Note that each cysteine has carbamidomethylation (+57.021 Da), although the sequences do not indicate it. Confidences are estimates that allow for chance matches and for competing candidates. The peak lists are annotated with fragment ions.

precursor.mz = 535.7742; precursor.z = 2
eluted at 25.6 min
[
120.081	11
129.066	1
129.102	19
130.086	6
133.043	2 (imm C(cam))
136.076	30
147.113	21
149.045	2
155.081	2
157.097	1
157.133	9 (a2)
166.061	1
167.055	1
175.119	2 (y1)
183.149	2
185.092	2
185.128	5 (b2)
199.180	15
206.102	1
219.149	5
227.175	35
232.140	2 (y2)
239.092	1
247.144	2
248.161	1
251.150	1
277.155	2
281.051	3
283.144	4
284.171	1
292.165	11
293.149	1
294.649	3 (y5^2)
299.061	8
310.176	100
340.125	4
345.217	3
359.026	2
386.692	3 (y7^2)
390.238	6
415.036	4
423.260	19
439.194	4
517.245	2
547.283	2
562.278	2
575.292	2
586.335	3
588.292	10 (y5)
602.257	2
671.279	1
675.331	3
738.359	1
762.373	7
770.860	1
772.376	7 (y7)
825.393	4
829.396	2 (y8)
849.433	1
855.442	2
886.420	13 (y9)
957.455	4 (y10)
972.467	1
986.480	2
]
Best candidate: LAGGPSPCVGR 0.90
Modifications: only the fixed ones
Monoisotopic mass: 1069.5339 Da
Explained intensity: 14%
Cleavages seen: 7 of 10
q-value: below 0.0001
Source protein: Soluble scavenger receptor cysteine-rich domain-containing protein SSC5D (LOC127367859, A0A8C4EB76)
Residues: 638-648
Precursor neutral mass: 1069.534 Da

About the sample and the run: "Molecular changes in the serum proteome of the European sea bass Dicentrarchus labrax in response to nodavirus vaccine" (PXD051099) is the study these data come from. The sample was taken from Dicentrarchus labrax. Recorded for this sample: material: blood serum. Proteolysis was carried out with trypsin. The instrument was Orbitrap Exploris 480.